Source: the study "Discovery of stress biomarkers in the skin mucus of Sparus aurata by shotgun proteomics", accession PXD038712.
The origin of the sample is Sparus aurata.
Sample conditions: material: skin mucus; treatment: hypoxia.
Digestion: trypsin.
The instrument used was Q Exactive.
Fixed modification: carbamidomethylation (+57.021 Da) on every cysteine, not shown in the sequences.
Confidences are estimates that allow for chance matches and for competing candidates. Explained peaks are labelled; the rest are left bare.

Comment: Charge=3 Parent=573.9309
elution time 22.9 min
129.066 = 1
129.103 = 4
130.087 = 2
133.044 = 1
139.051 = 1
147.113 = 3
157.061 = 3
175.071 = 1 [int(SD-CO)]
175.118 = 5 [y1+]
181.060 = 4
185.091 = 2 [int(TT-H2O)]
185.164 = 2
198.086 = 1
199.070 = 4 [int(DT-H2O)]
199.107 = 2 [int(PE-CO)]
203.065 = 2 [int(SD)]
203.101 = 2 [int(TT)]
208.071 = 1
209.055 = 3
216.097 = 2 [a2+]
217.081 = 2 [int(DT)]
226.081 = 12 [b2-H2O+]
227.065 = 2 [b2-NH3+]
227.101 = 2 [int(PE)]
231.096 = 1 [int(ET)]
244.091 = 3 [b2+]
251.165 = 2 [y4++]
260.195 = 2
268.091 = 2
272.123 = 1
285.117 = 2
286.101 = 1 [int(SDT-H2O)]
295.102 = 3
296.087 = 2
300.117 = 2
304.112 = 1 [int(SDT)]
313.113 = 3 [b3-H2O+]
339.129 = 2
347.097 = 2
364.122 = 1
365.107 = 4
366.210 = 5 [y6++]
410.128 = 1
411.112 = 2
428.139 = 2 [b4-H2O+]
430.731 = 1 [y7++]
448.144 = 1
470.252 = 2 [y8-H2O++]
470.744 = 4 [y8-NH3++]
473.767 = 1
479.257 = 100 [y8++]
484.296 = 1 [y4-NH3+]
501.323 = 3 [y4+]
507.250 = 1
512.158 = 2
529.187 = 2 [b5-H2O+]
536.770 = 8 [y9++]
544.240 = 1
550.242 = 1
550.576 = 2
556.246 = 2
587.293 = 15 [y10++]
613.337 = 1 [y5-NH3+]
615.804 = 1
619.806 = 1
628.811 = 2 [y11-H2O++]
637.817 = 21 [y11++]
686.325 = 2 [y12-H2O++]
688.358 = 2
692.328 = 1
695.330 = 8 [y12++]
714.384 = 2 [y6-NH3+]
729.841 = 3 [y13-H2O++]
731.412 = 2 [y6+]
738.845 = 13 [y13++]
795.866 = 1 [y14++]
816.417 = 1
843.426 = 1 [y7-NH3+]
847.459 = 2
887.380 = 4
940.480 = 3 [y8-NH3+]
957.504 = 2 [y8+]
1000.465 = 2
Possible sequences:
#1 ENSDTTDPETEGRIR, probability 0.99
Modified residues: none; Formula: C67H110N22O31; Error: +0.1 ppm; Protein: Pre-mRNA-processing factor 39 (PRPF39, A0A671YNW2); Protein positions: 284-298; Protein's organism: Sparus aurata; Order taken from the database: T10-E11, G12-I14